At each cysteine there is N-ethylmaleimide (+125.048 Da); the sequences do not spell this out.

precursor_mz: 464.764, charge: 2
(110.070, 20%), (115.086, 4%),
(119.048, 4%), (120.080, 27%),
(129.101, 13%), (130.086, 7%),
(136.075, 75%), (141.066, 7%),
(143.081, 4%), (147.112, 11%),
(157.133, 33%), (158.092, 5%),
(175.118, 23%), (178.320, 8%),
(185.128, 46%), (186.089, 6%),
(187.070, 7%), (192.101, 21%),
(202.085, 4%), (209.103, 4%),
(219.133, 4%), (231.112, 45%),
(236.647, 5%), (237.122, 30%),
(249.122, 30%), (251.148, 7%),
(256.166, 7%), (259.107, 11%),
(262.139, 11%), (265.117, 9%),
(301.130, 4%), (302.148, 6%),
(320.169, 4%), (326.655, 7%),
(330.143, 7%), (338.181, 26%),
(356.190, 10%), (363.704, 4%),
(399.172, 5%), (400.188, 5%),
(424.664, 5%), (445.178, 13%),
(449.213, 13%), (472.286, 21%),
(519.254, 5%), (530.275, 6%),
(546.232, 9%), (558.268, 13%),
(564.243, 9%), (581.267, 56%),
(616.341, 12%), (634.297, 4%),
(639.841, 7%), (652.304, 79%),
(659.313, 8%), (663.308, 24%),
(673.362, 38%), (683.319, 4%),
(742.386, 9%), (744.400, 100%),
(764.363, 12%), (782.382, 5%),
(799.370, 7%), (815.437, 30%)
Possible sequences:
1. LAAGGSPSLR, probability 99%
Elemental formula: C39H69N13O13
Calculated monoisotopic mass: 927.5138 Da
Measured neutral mass: 927.513 Da
Order not fixed by the main ion series: G5-S6, P7-L9
Marked peaks: y1 175.118, y4 472.286, y6 616.341, y7 673.362, y8 744.400, y9 815.437, b2 185.128, b3 256.166, y1-17 158.092, a2 157.133

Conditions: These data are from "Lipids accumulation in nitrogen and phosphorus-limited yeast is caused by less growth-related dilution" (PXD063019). Species listed for the study: Yarrowia lipolytica and Rhodotorula toruloides. Proteolysis was carried out with trypsin. Precursors were fragmented using HCD.